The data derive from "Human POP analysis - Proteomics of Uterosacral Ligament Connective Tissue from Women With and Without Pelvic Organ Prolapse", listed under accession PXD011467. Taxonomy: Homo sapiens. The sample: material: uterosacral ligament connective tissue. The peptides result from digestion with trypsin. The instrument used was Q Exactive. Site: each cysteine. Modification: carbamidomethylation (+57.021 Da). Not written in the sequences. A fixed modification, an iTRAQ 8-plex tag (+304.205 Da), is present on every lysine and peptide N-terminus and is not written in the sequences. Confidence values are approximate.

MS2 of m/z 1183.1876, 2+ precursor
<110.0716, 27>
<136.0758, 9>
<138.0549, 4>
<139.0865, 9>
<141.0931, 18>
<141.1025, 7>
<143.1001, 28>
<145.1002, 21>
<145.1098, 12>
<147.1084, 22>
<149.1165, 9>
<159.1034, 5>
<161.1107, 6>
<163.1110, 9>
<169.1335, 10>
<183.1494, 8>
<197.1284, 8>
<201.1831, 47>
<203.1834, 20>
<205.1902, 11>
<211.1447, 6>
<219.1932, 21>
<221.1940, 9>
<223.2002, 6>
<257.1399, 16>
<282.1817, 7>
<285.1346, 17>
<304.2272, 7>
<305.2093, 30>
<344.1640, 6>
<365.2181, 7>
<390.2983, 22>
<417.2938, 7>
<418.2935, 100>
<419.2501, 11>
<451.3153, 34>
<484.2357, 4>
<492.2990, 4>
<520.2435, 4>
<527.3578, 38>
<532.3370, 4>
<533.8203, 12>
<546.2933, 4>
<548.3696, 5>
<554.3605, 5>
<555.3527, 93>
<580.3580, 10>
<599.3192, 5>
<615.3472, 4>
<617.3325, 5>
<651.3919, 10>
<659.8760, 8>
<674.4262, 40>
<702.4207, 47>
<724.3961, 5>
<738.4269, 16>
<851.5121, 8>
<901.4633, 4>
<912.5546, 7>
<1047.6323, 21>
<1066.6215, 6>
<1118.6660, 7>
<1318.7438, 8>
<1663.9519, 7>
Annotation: imm(H) (110.07) | imm(Y) (136.08) | internal PV-CO (169.13) | internal PL-CO (183.15) | internal PV (197.13) | internal PL (211.14) | internal HF-CO (257.14) | internal PLA (282.18) | internal HF (285.13) | whole tag (305.21) | a(1) (390.30) | b(1) (418.29) | y(1) (451.32) | a(2) (527.36) | internal PLATY (546.29) | b(2) (555.35) | y(2) (580.36) | b(8)-H2O++ (615.35) | y(3) (651.39) | b(9)++ (659.88) | a(3) (674.43) | b(3) (702.42) | y(4) (738.43) | y(5) (851.51) | b(5) (912.55) | y(7) (1047.63) | b(7)-H2O (1066.62) | y(8) (1118.67) | b(9) (1318.74) | y(13) (1663.95)
Top candidate: IHFPLATYAPVISAEK [99%]
PTMs: only the fixed ones; Chemical formula: C98[13C]14H177N25[15N]2O28; Explained intensity: 64%; Backbone bonds with an ion: 11 of 15; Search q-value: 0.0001; Precursor neutral mass: 2364.361 Da